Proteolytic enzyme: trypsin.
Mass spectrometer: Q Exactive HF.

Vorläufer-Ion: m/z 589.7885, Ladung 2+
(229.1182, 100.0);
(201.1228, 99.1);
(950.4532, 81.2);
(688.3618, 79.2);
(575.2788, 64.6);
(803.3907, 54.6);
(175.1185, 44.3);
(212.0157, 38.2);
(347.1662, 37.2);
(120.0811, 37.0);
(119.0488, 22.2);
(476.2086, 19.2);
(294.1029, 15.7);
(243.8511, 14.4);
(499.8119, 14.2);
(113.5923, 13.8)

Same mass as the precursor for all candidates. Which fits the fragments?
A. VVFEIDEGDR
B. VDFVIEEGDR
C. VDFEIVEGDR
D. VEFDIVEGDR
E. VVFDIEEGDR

D
The counts of b and y ions that match are 3 for A, 3 for B, 5 for C, 8 for D and 3 for E.

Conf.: near certain
Peak labels:
ion	m/z
Imm-F	120.0811
y1	175.1185
a2	201.1228
b2	229.1182
y3	347.1662
y4	476.2086
y5	575.2788
y6	688.3618
y7	803.3907
y8	950.4532